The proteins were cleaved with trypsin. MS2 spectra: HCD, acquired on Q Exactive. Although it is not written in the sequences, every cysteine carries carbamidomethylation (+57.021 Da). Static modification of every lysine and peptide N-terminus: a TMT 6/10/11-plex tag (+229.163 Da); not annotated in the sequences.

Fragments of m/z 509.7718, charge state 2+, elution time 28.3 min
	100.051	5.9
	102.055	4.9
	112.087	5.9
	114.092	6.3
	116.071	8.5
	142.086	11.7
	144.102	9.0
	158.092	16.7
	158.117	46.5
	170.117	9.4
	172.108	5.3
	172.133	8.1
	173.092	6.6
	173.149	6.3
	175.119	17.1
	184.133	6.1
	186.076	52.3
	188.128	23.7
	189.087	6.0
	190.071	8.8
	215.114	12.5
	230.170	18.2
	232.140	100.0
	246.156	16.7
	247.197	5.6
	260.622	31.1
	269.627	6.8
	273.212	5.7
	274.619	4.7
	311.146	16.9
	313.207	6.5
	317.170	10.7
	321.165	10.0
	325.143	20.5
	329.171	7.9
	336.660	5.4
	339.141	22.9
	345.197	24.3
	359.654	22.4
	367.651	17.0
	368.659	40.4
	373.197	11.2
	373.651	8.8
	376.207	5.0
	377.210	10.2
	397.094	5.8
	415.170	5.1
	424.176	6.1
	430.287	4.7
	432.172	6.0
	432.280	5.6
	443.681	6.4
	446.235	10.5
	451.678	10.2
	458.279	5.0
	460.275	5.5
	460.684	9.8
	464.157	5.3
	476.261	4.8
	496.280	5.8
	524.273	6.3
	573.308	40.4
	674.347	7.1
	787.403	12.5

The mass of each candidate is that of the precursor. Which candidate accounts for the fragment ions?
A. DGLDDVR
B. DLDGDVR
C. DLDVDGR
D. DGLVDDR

It's C: DLDVDGR. b and y ions that find a matching peak: 3 for A, 6 for B, 8 for C and 3 for D.

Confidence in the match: 0.95
Peak labels: y2 at 232.14, b3 at 573.31, b1 at 345.20, tag ion at 230.17, y1 at 175.12, y1-NH3 at 158.09, y2-NH3 at 215.11, b5 at 787.40, y4 at 446.24, y6 at 674.35, imm(R-NH3) at 112.09, b2 at 458.28, a2 at 430.29